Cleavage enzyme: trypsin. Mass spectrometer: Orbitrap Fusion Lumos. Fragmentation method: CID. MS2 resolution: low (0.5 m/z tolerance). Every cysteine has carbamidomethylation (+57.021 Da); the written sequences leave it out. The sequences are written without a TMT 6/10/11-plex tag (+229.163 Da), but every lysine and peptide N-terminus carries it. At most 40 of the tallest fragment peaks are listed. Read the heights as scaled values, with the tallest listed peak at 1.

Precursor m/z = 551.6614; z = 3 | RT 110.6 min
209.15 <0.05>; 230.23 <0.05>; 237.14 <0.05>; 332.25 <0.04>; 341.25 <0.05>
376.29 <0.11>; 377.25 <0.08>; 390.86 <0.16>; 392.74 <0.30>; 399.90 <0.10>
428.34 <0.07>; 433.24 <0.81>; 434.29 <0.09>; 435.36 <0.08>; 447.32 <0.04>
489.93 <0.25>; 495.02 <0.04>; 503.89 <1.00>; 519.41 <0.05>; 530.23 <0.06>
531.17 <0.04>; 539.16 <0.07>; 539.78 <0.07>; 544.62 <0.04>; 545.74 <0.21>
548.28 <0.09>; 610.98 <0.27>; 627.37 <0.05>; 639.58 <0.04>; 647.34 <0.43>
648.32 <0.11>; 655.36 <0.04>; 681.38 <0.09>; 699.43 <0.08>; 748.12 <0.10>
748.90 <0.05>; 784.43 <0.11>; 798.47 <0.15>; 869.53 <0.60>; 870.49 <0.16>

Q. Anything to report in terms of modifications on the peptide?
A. Modifications to report: none.

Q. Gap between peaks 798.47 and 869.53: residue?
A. The gap amounts to 71.06; the matching residue is alanine (A) at residue mass 71.04.

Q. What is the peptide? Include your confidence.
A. GLPTTVAHVDGK (confidence 99%)

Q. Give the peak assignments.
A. 376.29 = y1 | 390.86 = b6-H2O 2+ | 392.74 = y5 2+ | 399.90 = b6 2+ | 428.34 = y6 2+ | 433.24 = y2 | 434.29 = y2 isotope | 503.89 = b8 2+ | 519.41 = y8-H2O 2+ | 530.23 = y3-H2O | 545.74 = p-H2O 3+ | 548.28 = y3 | 610.98 = b10 2+ | 627.37 = y10 2+ | 639.58 = b11 2+ | 647.34 = y4 | 648.32 = y4 isotope | 681.38 = b5-H2O | 699.43 = b5 | 784.43 = y5 | 798.47 = b6 | 869.53 = b7 | 870.49 = b7 isotope

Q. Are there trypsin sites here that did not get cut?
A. None.

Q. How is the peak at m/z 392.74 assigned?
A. The ion y5 2+ accounts for m/z 392.74: the last 5 residues (HVDGK), charge 2+.